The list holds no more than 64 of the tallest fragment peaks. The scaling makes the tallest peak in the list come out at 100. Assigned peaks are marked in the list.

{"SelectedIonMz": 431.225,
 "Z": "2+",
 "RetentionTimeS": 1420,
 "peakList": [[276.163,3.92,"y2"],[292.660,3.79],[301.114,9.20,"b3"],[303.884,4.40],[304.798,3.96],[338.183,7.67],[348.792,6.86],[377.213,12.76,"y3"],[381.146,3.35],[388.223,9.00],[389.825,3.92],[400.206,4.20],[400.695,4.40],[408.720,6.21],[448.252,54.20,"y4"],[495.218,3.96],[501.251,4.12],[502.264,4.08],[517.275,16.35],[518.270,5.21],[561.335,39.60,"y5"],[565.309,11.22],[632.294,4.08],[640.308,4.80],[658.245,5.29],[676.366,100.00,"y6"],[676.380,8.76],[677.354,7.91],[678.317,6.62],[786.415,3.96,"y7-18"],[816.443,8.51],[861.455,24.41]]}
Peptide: GQDLATTR
Match probability: 0.99
PTMs: none; Molecular formula: C34H60N12O14; Monoisotopic mass: 860.4352 Da; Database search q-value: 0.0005

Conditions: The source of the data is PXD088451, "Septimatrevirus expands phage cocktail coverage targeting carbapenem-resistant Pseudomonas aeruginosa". The proteins had been digested by trypsin. For these measurements the instrument was timsTOF HT.